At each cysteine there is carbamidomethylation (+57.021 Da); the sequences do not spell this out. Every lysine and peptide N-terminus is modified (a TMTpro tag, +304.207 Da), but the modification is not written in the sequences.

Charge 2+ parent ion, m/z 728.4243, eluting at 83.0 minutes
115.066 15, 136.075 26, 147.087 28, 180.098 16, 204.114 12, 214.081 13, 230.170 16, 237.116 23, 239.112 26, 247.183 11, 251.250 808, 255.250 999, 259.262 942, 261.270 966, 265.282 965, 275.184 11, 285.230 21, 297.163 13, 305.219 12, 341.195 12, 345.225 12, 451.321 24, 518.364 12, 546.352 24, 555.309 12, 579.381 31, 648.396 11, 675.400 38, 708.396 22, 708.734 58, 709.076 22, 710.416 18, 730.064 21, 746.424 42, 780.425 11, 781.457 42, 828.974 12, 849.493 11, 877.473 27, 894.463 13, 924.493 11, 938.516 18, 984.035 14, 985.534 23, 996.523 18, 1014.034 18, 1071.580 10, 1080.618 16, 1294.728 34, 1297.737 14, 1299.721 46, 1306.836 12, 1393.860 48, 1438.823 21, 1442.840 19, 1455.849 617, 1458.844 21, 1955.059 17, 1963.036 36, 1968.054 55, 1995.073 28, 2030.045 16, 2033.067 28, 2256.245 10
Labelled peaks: y1 (451.321) | a3 (518.364) | b3 (546.352) | y2 (579.381) | b4 (675.400) | y3 (710.416) | b5 (746.424) | y4 (781.457) | b6 (877.473) | y7 (1080.618) | precursor (1455.849)
Suggested sequence: AGLEAMQK
Certainty: 0.80
Runners-up: other (prob. 0.20)
Neutral mass: 1454.834 Da

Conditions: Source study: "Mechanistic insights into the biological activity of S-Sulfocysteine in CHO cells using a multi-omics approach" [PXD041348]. Organism(s): Cricetulus griseus. Conditions of this sample: run type: fraction series; strain: CHO-K1 GS; material: cells; extract: tryptic peptides, high pH reversed-phase fraction; fraction: fraction 3. For digestion, trypsin was used. The instrument was timsTOF Pro.